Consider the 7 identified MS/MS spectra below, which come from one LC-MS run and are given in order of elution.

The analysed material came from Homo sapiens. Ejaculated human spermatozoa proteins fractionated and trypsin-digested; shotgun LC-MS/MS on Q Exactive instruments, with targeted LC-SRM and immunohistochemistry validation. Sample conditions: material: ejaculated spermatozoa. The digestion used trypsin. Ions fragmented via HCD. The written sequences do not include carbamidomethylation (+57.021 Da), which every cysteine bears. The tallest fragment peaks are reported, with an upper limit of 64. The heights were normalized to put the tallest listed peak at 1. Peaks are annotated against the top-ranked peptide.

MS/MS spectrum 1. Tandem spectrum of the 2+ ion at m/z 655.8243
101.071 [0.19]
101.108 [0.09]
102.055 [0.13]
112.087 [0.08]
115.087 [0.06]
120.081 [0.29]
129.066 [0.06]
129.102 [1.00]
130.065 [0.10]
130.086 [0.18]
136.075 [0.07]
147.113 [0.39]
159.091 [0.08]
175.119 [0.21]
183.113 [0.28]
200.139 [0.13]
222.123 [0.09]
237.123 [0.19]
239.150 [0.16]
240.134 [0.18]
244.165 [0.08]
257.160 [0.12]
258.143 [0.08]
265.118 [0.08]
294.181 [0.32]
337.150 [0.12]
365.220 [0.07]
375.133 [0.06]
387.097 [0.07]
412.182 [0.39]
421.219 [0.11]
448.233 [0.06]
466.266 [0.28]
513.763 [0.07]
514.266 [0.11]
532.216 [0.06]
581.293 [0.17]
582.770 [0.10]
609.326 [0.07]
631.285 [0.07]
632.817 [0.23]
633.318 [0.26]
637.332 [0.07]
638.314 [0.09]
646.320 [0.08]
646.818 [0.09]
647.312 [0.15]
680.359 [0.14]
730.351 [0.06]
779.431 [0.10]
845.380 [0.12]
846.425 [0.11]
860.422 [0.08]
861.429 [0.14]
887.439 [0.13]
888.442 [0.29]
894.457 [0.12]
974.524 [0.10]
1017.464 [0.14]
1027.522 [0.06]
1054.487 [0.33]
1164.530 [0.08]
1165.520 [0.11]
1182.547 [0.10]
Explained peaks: 147.113: y1 | 294.181: y2 | 365.220: y3 | 466.266: y4 | 581.293: y5 | 680.359: y6 | 779.431: y7 | 894.457: y8 | 1054.487: y9 | 1182.547: y10 | 257.160: b2 | 532.216: b4 | 631.285: b5 | 730.351: b6 | 845.380: b7 | 1017.464: b9 | 1164.530: b10 | 582.770: b10²⁺ | 129.102: y1-H2O | 130.086: y1-NH3 | 1165.520: y10-NH3 | 239.150: b2-H2O | 240.134: b2-NH3 | 101.108: a1 | 646.818: precursor-H2O²⁺ | 647.312: precursor-NH3²⁺ | 375.133: int(CDV) | 101.071: Imm-Q | 120.081: Imm-F
Candidates, best first:
#1 KQCDVVDTAFK 0.99
Stretches of unproven order: none

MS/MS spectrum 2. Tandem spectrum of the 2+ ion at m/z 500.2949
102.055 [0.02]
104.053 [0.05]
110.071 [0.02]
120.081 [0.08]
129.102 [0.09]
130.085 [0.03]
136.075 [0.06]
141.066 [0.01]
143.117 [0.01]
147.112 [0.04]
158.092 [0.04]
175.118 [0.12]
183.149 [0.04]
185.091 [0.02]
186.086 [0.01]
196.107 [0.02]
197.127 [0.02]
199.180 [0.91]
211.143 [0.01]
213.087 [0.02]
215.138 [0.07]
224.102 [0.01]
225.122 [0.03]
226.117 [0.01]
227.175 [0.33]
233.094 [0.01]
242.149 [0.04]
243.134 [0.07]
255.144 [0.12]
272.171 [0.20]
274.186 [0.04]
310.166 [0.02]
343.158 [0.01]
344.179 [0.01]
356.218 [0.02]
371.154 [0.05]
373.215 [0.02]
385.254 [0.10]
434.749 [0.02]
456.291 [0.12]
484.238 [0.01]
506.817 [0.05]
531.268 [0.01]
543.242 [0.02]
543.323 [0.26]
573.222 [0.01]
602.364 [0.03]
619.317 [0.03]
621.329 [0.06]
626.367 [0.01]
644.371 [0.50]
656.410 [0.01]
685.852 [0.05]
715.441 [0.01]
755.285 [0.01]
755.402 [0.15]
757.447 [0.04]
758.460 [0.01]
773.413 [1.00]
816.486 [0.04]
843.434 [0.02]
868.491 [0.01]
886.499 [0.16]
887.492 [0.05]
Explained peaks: 175.118: y1 | 272.171: y2 | 385.254: y3 | 456.291: y4 | 543.323: y5 | 644.371: y6 | 773.413: y7 | 886.499: y8 | 227.175: b2 | 356.218: b3 | 158.092: y1-NH3 | 255.144: y2-NH3 | 755.402: y7-H2O | 868.491: y8-H2O | 434.749: y8-H2O²⁺ | 199.180: a2 | 183.149: int(LP-CO) | 211.143: int(LP) | 215.138: int(LE-CO) | 225.122: int(LE-H2O) | 243.134: int(LE) | 344.179: int(LET) | 102.055: Imm-E
Candidates, best first:
#1 LLETSALPR 0.99
Stretches of unproven order: none

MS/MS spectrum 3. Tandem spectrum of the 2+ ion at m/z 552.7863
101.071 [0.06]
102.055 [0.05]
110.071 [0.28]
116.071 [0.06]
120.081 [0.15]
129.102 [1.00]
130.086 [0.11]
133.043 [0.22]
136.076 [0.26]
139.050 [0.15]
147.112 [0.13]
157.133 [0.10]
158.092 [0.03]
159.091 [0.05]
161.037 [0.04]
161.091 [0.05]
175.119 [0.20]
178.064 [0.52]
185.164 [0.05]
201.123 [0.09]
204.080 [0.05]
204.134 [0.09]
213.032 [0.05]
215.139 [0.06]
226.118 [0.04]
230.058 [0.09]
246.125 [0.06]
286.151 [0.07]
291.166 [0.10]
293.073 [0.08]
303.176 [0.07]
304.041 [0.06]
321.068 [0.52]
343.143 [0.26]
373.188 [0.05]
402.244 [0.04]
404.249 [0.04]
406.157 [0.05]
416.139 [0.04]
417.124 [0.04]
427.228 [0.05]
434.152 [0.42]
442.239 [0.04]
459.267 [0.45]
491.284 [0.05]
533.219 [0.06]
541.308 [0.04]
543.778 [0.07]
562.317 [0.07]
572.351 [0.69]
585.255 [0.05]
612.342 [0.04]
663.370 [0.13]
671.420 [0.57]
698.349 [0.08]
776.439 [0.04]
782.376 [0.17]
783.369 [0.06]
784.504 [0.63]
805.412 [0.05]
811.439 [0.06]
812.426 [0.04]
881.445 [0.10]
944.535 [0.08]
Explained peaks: 175.119: y1 | 303.176: y2 | 402.244: y3 | 459.267: y4 | 572.351: y5 | 671.420: y6 | 784.504: y7 | 944.535: y8 | 321.068: b2 | 434.152: b3 | 533.219: b4 | 158.092: y1-NH3 | 286.151: y2-NH3 | 442.239: y4-NH3 | 416.139: b3-H2O | 133.043: a1 | 293.073: a2 | 406.157: a3 | 543.778: precursor-H2O²⁺ | 373.188: int(CLV) | 101.071: Imm-Q
Candidates, best first:
#1 CCLVLGVQR 0.99
Stretches of unproven order: none

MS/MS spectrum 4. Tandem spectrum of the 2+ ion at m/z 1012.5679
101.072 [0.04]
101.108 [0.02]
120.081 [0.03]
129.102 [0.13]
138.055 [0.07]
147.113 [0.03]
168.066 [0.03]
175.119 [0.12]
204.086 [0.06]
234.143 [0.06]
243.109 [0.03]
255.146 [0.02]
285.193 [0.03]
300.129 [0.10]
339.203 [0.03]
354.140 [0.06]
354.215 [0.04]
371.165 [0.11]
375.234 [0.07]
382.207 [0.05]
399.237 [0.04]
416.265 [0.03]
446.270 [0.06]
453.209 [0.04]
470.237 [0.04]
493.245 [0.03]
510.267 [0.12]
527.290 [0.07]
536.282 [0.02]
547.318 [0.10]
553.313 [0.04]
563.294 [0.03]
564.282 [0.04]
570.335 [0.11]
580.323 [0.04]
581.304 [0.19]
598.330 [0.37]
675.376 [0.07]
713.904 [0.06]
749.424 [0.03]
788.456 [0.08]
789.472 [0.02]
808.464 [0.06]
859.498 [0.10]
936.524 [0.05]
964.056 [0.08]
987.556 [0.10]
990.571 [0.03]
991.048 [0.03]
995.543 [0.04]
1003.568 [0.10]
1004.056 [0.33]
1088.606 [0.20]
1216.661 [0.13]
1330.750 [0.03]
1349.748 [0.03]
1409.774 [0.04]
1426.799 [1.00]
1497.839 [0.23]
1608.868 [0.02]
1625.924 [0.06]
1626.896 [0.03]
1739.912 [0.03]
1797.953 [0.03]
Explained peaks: 175.119: y1 | 375.234: y3 | 446.270: y4 | 547.318: y5 | 675.376: y6 | 788.456: y7 | 859.498: y8 | 987.556: y9 | 1088.606: y10 | 1216.661: y11 | 1426.799: y13 | 713.904: y13²⁺ | 1497.839: y14 | 749.424: y14²⁺ | 285.193: b3 | 399.237: b4 | 527.290: b5 | 598.330: b6 | 808.464: b8 | 936.524: b9 | 1349.748: b13 | 1409.774: y13-NH3 | 1608.868: y15-NH3 | 382.207: b4-NH3 | 510.267: b5-NH3 | 580.323: b6-H2O | 581.304: b6-NH3 | 101.108: a1 | 570.335: a6 | 1003.568: precursor-H2O²⁺ | 1004.056: precursor-NH3²⁺ | 243.109: int(NQ) | 300.129: int(GNQ) | 339.203: int(PLQ) | 371.165: int(GNQA) | 101.072: Imm-Q
Candidates, best first:
#1 KVGNQAPLQTQALQTASLR 0.99
Stretches of unproven order: K1-G3, P7-L8, S17-L18

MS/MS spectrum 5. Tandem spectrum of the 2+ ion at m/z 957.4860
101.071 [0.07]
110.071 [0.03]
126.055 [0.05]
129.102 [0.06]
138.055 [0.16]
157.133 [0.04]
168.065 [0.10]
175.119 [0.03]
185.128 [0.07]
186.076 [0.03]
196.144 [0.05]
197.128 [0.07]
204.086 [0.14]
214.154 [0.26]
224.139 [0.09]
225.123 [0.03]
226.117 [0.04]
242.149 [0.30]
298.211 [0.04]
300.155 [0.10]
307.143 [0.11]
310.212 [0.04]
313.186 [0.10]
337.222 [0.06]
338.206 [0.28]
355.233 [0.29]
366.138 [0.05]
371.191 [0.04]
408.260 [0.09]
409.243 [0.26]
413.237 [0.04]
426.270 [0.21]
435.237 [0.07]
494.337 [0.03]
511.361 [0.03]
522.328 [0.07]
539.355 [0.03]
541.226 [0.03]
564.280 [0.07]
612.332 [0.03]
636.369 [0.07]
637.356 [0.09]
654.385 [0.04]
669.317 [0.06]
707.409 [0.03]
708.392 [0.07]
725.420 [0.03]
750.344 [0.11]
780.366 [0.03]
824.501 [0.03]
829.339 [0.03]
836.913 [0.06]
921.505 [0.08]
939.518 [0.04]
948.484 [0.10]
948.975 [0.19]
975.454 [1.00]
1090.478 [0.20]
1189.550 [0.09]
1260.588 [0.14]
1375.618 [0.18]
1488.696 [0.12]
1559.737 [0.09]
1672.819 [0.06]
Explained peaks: 307.143: y2 | 435.237: y3 | 564.280: y4 | 750.344: y6 | 975.454: y8 | 1090.478: y9 | 1189.550: y10 | 1260.588: y11 | 1375.618: y12 | 1488.696: y13 | 1559.737: y14 | 780.366: y14²⁺ | 1672.819: y15 | 836.913: y15²⁺ | 242.149: b2 | 355.233: b3 | 426.270: b4 | 539.355: b5 | 654.385: b6 | 725.420: b7 | 939.518: b9 | 129.102: y1-H2O | 224.139: b2-H2O | 225.123: b2-NH3 | 337.222: b3-H2O | 338.206: b3-NH3 | 408.260: b4-H2O | 409.243: b4-NH3 | 522.328: b5-NH3 | 636.369: b6-H2O | 637.356: b6-NH3 | 707.409: b7-H2O | 708.392: b7-NH3 | 921.505: b9-H2O | 101.071: a1 | 214.154: a2 | 511.361: a5 | 948.484: precursor-H2O²⁺ | 948.975: precursor-NH3²⁺ | 157.133: int(LA-CO) | 185.128: int(LA) | 226.117: int(PQ) | 298.211: int(LLA) | 300.155: int(ALD) | 371.191: int(ALDA) | 413.237: int(LALD) | 541.226: int(PQGEE) | 669.317: int(PQGEEK)
Candidates, best first:
#1 QLLALDAVDPQGEEKCK 0.99
Stretches of unproven order: Q1-L2, P10-Q11, G12-E13, C16-K17

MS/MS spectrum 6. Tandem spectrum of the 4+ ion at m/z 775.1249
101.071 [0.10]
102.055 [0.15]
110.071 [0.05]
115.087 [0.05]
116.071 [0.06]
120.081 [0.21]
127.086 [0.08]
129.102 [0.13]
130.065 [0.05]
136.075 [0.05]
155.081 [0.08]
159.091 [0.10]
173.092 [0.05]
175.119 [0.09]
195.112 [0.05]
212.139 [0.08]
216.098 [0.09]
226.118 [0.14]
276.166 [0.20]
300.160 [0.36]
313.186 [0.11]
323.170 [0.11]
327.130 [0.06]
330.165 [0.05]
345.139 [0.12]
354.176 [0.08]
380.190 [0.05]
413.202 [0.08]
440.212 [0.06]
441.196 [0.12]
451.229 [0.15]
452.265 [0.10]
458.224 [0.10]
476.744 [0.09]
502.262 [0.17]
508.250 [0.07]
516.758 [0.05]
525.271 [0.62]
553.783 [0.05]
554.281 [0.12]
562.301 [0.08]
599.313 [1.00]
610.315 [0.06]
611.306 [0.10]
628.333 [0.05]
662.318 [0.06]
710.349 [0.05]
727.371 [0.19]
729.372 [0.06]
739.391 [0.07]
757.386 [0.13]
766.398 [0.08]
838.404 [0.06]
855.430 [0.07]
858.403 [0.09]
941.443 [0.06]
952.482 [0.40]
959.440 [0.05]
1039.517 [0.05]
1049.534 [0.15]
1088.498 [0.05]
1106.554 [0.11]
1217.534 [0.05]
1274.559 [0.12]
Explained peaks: 175.119: y1 | 276.166: y2 | 502.262: y4 | 599.313: y5 | 300.160: y5²⁺ | 727.371: y6 | 855.430: y7 | 952.482: y8 | 476.744: y8²⁺ | 1049.534: y9 | 525.271: y9²⁺ | 1106.554: y10 | 553.783: y10²⁺ | 216.098: b2 | 345.139: b3 | 458.224: b4 | 628.333: b6 | 710.349: y6-NH3 | 838.404: y7-NH3 | 516.758: y9-NH3²⁺ | 327.130: b3-H2O | 440.212: b4-H2O | 441.196: b4-NH3 | 554.281: b5-NH3 | 610.315: b6-H2O | 611.306: b6-NH3 | 757.386: b7-H2O | 101.071: a1 | 127.086: int(GP-CO) | 155.081: int(GP) | 195.112: int(PP) | 226.118: int(PQ) | 313.186: int(PSK) | 323.170: int(PPQ) | 330.165: int(SEI) | 354.176: int(PQQ) | 380.190: int(GPPQ) | 451.229: int(PPQQ) | 102.055: Imm-E | 120.081: Imm-F
Candidates, best first:
#1 QSEILGFPSKPSTMETEEGPPQQPPETR 0.90
Stretches of unproven order: Q1-S2, L5-G6, F7-E18, P25-E26

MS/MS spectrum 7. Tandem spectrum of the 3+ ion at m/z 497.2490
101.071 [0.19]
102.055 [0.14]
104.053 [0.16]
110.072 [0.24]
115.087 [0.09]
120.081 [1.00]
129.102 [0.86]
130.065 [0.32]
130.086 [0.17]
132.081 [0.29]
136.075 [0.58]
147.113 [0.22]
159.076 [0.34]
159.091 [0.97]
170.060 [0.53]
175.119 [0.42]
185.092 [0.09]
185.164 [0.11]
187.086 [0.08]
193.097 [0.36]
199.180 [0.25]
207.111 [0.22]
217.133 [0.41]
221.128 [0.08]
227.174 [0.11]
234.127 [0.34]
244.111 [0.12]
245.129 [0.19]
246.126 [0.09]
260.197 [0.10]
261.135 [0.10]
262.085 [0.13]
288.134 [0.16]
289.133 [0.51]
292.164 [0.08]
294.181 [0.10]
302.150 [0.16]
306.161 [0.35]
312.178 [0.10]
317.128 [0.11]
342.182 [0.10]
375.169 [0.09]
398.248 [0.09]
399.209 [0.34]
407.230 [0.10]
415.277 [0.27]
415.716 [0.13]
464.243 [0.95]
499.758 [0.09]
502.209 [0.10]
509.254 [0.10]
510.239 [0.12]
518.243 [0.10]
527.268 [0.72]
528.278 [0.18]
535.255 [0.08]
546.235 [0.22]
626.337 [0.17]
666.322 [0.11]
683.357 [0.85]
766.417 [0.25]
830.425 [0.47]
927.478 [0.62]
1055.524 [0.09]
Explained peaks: 175.119: y1 | 312.178: y2 | 399.209: y3 | 527.268: y4 | 626.337: y5 | 683.357: y6 | 342.182: y6²⁺ | 830.425: y7 | 415.716: y7²⁺ | 927.478: y8 | 464.243: y8²⁺ | 499.758: y9²⁺ | 509.254: y4-H2O | 510.239: y4-NH3 | 306.161: a2 | 159.076: int(TG) | 217.133: int(PF-CO) | 245.129: int(PF) | 302.150: int(PFG) | 101.071: Imm-Q | 110.072: Imm-H | 120.081: Imm-F | 159.091: Imm-W
Candidates, best first:
#1 WFTGAPFGVQSHR 0.99
Stretches of unproven order: W1-G4